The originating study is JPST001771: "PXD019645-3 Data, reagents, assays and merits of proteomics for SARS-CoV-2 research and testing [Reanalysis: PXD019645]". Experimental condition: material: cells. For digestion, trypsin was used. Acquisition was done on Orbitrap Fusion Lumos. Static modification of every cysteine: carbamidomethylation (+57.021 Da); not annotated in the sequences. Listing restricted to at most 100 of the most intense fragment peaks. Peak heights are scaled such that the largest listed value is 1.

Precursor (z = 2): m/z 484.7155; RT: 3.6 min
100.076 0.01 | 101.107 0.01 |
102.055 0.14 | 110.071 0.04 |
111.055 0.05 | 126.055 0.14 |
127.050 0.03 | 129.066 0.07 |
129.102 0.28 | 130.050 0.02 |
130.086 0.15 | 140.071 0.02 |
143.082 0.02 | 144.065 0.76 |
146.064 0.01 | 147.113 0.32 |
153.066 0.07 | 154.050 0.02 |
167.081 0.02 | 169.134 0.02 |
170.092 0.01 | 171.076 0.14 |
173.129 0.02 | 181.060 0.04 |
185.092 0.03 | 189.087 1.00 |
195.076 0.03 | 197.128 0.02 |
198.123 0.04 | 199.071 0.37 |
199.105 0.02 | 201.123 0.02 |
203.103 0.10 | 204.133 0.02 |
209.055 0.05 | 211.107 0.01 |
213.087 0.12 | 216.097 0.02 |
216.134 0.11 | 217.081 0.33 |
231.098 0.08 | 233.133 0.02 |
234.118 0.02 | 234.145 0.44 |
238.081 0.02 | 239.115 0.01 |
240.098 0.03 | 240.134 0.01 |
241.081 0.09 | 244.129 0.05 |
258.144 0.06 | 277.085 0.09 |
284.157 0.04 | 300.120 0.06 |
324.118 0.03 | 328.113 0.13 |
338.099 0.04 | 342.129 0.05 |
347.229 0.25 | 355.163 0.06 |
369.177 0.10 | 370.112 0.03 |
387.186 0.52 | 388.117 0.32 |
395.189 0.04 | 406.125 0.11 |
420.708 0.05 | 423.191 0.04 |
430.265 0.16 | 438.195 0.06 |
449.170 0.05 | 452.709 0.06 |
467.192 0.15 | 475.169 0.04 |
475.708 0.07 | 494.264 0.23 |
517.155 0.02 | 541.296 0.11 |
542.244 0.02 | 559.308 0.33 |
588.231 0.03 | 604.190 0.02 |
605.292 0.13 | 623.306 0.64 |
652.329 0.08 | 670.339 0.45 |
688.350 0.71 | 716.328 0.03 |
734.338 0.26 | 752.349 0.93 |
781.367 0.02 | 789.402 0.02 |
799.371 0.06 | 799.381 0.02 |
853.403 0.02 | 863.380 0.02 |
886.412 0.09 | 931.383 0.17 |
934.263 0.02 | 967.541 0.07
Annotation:
- a2, 189.087
- y6, 752.349
- y6-CH4SO, 688.350
- y5, 623.306
- y2, 234.145
- b2-H2O, 199.071
- y5-CH4SO, 559.308
- b2, 217.081
- y1, 147.113
- internal-EEM(ox)-H2O, 388.117
- y1-H2O, 129.102
- y6-H2O, 734.338
- y3, 347.229
- y4, 494.264
- y4-CH4SO, 430.265
- y1-NH3, 130.086
- imm(E), 102.055
- y5-H2O, 605.292
- b3-H2O, 328.113
- internal-TE-H2O, 213.087
- internal-EEM(ox), 406.125
- y2-H2O, 216.134
- internal-TE-CO, 203.103
- internal-EM(ox), 277.085
- internal-TE, 231.098
- p-H2O^2, 475.708
- b4, 475.169
- b5-H2O, 604.190
- y7-CH4SO, 789.402
- internal-LS, 201.123
- y7, 853.403
- internal-LS-CO, 173.129
- imm(K), 101.107
Candidate: DTEEM(ox)LSK
Conf.: 99%
Molecular formula: C38H65N9O18S | Share of listed intensity explained: 63% | Cleavages seen: 7 of 7 | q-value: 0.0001 | Precursor neutral mass: 967.416 Da | Order not shown by the fragments: none